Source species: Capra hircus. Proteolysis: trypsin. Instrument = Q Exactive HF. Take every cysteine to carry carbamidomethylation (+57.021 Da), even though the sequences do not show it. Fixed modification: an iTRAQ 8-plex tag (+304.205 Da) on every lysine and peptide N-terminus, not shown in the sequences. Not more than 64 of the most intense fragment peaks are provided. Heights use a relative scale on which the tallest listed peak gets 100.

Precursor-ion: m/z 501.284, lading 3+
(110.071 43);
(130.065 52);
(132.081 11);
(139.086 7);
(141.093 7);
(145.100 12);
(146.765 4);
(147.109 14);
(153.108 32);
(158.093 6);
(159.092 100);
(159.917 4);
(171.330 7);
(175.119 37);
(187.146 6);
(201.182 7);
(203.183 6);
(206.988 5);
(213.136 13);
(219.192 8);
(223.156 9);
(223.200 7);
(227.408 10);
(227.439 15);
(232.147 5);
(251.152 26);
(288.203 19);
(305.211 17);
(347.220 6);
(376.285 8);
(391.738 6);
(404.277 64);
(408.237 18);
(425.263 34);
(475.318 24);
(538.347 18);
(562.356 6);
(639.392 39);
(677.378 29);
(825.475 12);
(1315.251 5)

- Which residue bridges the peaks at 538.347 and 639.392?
  Difference 101.045, in line with threonine (T) (residue mass 101.048).

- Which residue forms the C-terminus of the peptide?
  R = arginine.

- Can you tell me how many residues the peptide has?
  Residues: 10.

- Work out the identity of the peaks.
  159.092 -> Imm-W; 404.277 -> b1; 110.071 -> Imm-H; 639.392 -> y5; 175.119 -> y1; 425.263 -> y3; 677.378 -> b4; 251.152 -> int. IH; 475.318 -> b2; 288.203 -> y2; 538.347 -> y4; 408.237 -> y3-NH3; 305.211 -> tag ion; 213.136 -> y3(2+); 825.475 -> y6; 223.156 -> int. IH-CO; 376.285 -> a1; 562.356 -> b3; 158.093 -> y1-NH3

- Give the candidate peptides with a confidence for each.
    VASDWTIHLR - near certain

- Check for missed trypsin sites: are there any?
  No, none.

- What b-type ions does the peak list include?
  b1, b2, b3 and b4.